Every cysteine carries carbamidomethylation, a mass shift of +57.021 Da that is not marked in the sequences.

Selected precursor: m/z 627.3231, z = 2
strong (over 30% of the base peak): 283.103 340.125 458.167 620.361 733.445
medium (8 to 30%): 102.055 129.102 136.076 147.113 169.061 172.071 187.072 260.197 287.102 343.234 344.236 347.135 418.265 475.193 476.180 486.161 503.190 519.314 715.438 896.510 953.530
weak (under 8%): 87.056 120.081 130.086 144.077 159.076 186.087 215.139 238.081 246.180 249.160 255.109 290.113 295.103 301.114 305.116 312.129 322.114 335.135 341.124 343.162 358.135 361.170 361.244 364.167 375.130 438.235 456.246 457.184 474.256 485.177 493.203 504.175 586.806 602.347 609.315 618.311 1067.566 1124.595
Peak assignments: immonium N (87.056), a1 (102.055), y1-H2O (129.102), y1-NH3 (130.086), immonium Y (136.076), int GN-CO (144.077), y1 (147.113), a2 (159.076), b2-H2O (169.061), int GN (172.071), b2 (187.072), int IT (215.139), y2 (260.197), b3-H2O (283.103), b3 (301.114), int NGY (335.135), b4-H2O (340.125), y3-H2O (343.234), b4 (358.135), int TTGT (361.170), y3 (361.244), y4 (418.265), b5-H2O (503.190), b5-NH3 (504.175), y5 (519.314), y6-H2O (602.347), parent-H2O++ (618.311), y6 (620.361), y7-H2O (715.438), y7 (733.445), y8 (896.510), y9 (953.530), y10 (1067.566), y11 (1124.595)
Leading candidate: EGNGYITTGTLK
P(correct): 99%
Modified residues: none | Calculated mass: 1252.6299 Da | Intensity explained: 71% | Neutral mass: 1252.632 Da | Residues the ladder does not order: none

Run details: Organism(s): Psylliodes chrysocephalus. Recorded for this sample: material: whole body, adult females (pool of 4). Enzymatic digestion was performed using trypsin. Tandem mass spectra were obtained on Q Exactive by means of HCD fragmentation.